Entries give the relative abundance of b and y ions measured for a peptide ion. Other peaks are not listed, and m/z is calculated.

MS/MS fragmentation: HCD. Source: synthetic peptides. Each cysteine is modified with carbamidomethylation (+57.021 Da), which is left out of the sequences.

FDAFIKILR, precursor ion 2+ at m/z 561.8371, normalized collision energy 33
175.119 = 19 = y1 | 263.103 = 75 = b2 | 265.195 = 3 = y4++ | 288.203 = 11 = y2
321.737 = 10 = y5++ | 334.140 = 71 = b3 | 395.271 = 27 = y6++ | 401.287 = 32 = y3
430.789 = 76 = y7++ | 481.208 = 13 = b4 | 488.303 = 43 = y8++ | 529.382 = 100 = y4
594.292 = 3 = b5 | 642.466 = 96 = y5 | 722.387 = 1 = b6 | 789.535 = 54 = y6
835.471 = 3 = b7 | 860.572 = 54 = y7 | 948.555 = 1 = b8 | 975.599 = 35 = y8

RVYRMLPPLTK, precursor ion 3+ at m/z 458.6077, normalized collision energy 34
147.113 = 64 = y1 | 248.160 = 20 = y2 | 288.174 = 7 = b4++ | 353.694 = 7 = b5++
410.237 = 100 = b6++ | 458.763 = 23 = b7++ | 507.289 = 40 = b8++ | 555.350 = 8 = y5
563.831 = 45 = b9++

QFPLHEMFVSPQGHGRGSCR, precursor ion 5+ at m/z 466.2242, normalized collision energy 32
175.119 = 10 = y1 | 276.134 = 2 = b2 | 277.133 = 2 = y7+++ | 346.666 = 6 = y6++
371.177 = 35 = y10+++ | 400.188 = 9 = y11+++ | 415.196 = 10 = y7++ | 433.211 = 16 = y12+++
443.707 = 53 = y8++ | 479.203 = 4 = y4 | 507.736 = 38 = y9++ | 556.262 = 100 = y10++
599.778 = 59 = y11++ | 649.313 = 21 = y12++ | 722.847 = 9 = y13++ | 1014.465 = 2 = y9

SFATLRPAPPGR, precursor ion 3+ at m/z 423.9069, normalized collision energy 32
165.100 = 1 = y3++ | 175.119 = 7 = y1 | 213.627 = 1 = y4++ | 232.140 = 1 = y2
235.108 = 9 = b2 | 297.672 = 2 = y6++ | 306.145 = 1 = b3 | 329.193 = 2 = y3
375.722 = 2 = y7++ | 426.246 = 5 = y4 | 432.264 = 5 = y8++ | 482.788 = 24 = y9++
497.283 = 2 = y5 | 518.307 = 100 = y10++ | 591.841 = 6 = y11++ | 594.336 = 21 = y6
676.378 = 1 = b6 | 844.468 = 1 = b8

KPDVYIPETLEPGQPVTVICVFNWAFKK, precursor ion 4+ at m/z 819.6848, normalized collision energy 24
147.113 = 1 = y1 | 226.155 = 1 = b2 | 275.208 = 1 = y2 | 407.229 = 1 = b7++
440.250 = 2 = b4 | 471.750 = 1 = b8++ | 522.274 = 12 = b9++ | 578.816 = 8 = b10++
603.314 = 4 = b5 | 643.337 = 29 = b11++ | 664.357 = 77 = y17+++ | 679.393 = 2 = y5
691.864 = 1 = b12++ | 707.371 = 3 = y18+++ | 716.398 = 30 = b6 | 720.374 = 2 = b13++
784.404 = 3 = b14++ | 793.436 = 2 = y6 | 854.114 = 5 = y22+++ | 854.966 = 21 = y14++
918.995 = 3 = y15++ | 942.493 = 8 = b8 | 947.506 = 5 = y16++ | 996.032 = 100 = y17++
1043.541 = 12 = b9 | 1060.553 = 12 = y18++ | 1117.096 = 3 = y19++ | 1156.625 = 6 = b10
1199.603 = 2 = y9 | 1285.667 = 16 = b11

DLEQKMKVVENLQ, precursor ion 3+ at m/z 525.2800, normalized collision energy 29
147.076 = 100 = y1 | 229.118 = 15 = b2 | 260.160 = 12 = y2 | 358.161 = 4 = b3
486.219 = 2 = b4 | 486.763 = 1 = b8++ | 536.297 = 3 = b9++ | 600.818 = 7 = b10++
657.840 = 46 = b11++ | 673.361 = 1 = y11++ | 701.383 = 2 = y6 | 714.382 = 20 = b12++
745.355 = 2 = b6 | 873.450 = 2 = b7 | 972.518 = 3 = b8 | 1071.587 = 2 = b9

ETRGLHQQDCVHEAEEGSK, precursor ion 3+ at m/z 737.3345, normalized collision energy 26
147.113 = 3 = y1 | 291.166 = 8 = y3 | 411.714 = 3 = b7++ | 420.209 = 8 = y4
443.699 = 3 = y8++ | 533.257 = 7 = b9++ | 573.248 = 7 = y10++ | 613.273 = 3 = b10++
620.289 = 2 = y6 | 662.807 = 9 = b11++ | 731.336 = 100 = b12++ | 758.820 = 4 = y13++
795.858 = 3 = b13++ | 831.376 = 2 = b14++ | 886.390 = 10 = y8 | 895.897 = 12 = b15++
960.419 = 10 = b16++ | 1032.445 = 7 = b18++

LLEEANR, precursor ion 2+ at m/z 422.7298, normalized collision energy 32
175.119 = 8 = y1 | 227.175 = 12 = b2 | 289.162 = 3 = y2 | 356.218 = 1 = b3
360.199 = 17 = y3 | 366.188 = 1 = y6++ | 489.242 = 28 = y4 | 618.284 = 100 = y5
731.368 = 28 = y6

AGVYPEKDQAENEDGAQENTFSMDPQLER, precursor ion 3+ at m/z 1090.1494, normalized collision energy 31
129.066 = 1 = b2 | 175.119 = 9 = y1 | 228.134 = 17 = b3 | 304.162 = 6 = y2
391.198 = 4 = b4 | 417.246 = 5 = y3 | 642.357 = 100 = y5 | 716.323 = 1 = b13++
757.384 = 10 = y6 | 860.415 = 2 = b8 | 888.424 = 8 = y7 | 975.456 = 23 = y8
988.473 = 3 = b9 | 1059.510 = 3 = b10 | 1122.525 = 13 = y9 | 1188.553 = 4 = b11
1223.573 = 8 = y10 | 1302.596 = 3 = b12 | 1337.615 = 8 = y11 | 1431.639 = 3 = b13
1466.658 = 5 = y12 | 1594.717 = 1 = y13

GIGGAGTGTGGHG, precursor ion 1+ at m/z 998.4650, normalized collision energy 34
213.098 = 100 = y2 | 270.120 = 36 = y3 | 327.141 = 79 = y4 | 428.189 = 53 = y5
485.210 = 84 = y6 | 586.258 = 40 = y7 | 643.279 = 65 = y8 | 714.317 = 17 = y9
771.338 = 23 = y10 | 828.359 = 63 = y11 | 923.433 = 39 = b12 | 941.444 = 10 = y12

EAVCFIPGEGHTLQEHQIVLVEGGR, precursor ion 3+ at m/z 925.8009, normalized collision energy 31
175.119 = 4 = y1 | 201.087 = 18 = b2 | 232.140 = 1 = y2 | 289.162 = 14 = y3
300.155 = 8 = b3 | 418.204 = 12 = y4 | 460.186 = 7 = b4 | 517.273 = 9 = y5
554.317 = 1 = y10++ | 599.271 = 1 = b11++ | 607.254 = 9 = b5 | 630.357 = 13 = y6
682.868 = 1 = y12++ | 720.339 = 2 = b6 | 729.425 = 11 = y7 | 739.410 = 2 = y13++
789.934 = 4 = y14++ | 842.509 = 10 = y8 | 858.463 = 5 = y15++ | 874.413 = 1 = b8
886.974 = 9 = y16++ | 951.495 = 3 = y17++ | 970.568 = 9 = y9 | 980.006 = 7 = y18++
1028.532 = 100 = y19++ | 1060.477 = 1 = b10 | 1085.074 = 9 = y20++ | 1107.627 = 11 = y10
1158.608 = 4 = y21++ | 1197.536 = 1 = b11 | 1236.670 = 6 = y11 | 1238.624 = 4 = y22++
1288.158 = 1 = y23++ | 1364.728 = 8 = y12 | 1477.812 = 6 = y13 | 1578.860 = 6 = y14
1715.919 = 1 = y15 | 1772.940 = 1 = y16

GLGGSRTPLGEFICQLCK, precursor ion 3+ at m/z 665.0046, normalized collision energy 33
147.113 = 12 = y1 | 171.113 = 24 = b2 | 285.156 = 1 = b4 | 307.143 = 42 = y2
354.662 = 3 = y5++ | 363.698 = 2 = b8++ | 411.204 = 2 = y6++ | 420.228 = 18 = y3
484.738 = 2 = y7++ | 513.272 = 9 = b11++ | 528.289 = 6 = b6 | 548.286 = 11 = y4
586.807 = 5 = b12++ | 629.337 = 7 = b7 | 643.349 = 1 = b13++ | 708.317 = 64 = y5
726.389 = 8 = b8 | 821.401 = 32 = y6 | 839.473 = 10 = b9 | 854.929 = 5 = y14++
883.440 = 7 = y15++ | 896.495 = 12 = b10 | 911.951 = 100 = y16++ | 968.469 = 19 = y7
1025.537 = 39 = b11 | 1097.512 = 4 = y8 | 1154.533 = 13 = y9 | 1172.606 = 16 = b12
1267.617 = 1 = y10 | 1285.690 = 2 = b13 | 1364.670 = 2 = y11

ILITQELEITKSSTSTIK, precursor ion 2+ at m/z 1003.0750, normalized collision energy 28
227.175 = 47 = b2 | 698.408 = 20 = b6 | 723.388 = 32 = y7 | 833.449 = 100 = y15++
851.483 = 33 = y8 | 889.991 = 81 = y16++ | 940.535 = 25 = b8 | 952.531 = 50 = y9
1053.619 = 19 = b9 | 1194.658 = 54 = y11 | 1307.742 = 41 = y12 | 1436.784 = 44 = y13
1665.891 = 27 = y15